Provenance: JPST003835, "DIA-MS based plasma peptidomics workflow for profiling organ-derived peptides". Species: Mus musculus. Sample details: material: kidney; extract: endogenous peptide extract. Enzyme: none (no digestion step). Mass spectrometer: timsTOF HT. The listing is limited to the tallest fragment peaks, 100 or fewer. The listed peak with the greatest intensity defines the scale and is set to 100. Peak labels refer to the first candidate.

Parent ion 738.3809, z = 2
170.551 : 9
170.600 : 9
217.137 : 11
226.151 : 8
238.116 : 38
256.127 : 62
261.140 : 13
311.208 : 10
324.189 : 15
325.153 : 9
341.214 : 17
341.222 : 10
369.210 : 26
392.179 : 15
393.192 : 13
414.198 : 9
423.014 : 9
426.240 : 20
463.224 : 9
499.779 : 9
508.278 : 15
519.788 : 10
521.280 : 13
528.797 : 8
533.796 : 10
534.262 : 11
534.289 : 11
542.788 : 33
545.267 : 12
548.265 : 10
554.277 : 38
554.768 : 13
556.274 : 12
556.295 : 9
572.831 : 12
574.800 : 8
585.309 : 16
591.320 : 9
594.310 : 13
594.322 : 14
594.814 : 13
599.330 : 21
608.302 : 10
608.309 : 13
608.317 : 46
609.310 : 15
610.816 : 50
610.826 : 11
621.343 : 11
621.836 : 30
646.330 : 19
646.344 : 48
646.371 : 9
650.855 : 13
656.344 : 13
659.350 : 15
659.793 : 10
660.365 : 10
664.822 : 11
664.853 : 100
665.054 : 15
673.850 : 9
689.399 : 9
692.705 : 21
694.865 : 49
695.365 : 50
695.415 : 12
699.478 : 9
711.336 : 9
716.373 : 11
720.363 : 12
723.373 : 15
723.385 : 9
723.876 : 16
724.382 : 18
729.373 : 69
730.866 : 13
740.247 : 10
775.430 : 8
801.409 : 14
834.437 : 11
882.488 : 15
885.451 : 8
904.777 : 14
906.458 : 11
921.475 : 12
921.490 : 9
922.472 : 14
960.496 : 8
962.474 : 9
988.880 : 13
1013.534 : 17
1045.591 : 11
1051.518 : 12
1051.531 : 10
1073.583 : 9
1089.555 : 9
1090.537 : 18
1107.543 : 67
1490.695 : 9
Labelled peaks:
m/z 261.140: y2 +LE
m/z 392.179: y3 +M
m/z 463.224: y4 +A
m/z 591.320: y5 +K
m/z 834.437: y7 +SR
m/z 921.490: y8 +S
m/z 1107.543: y10 +GE
m/z 554.277: y10 2+
m/z 610.816: y11 2+ +L
m/z 646.344: y12 2+ +A
m/z 694.865: y13 2+ +P
m/z 256.127: b3 +SPA
m/z 369.210: b4 +L
m/z 426.240: b5 +G
m/z 885.451: b9
m/z 1013.534: b10 +K
m/z 542.788: b11 2+ +A
m/z 608.309: b12 2+ +M
m/z 664.853: b13 2+ +L
m/z 1089.555: y10-H2O
m/z 1090.537: y10-NH3
m/z 545.267: y10-H2O 2+
m/z 238.116: b3-H2O
m/z 711.336: b8-H2O
m/z 533.796: b11-H2O 2+
m/z 656.344: b13-NH3 2+
m/z 341.214: a4
m/z 729.373: parent-H2O 2+
m/z 695.365: y13 2+ isotope
Putative peptide: SPALGESSRKAMLE - 99%
Modified residues: none
Molecular formula: C61H106N18O22S
Share of listed intensity explained: 49%
From protein: Meprin A subunit alpha (Mep1a, P28825)
Location: 624-637
Order not shown by the fragments: S8-R9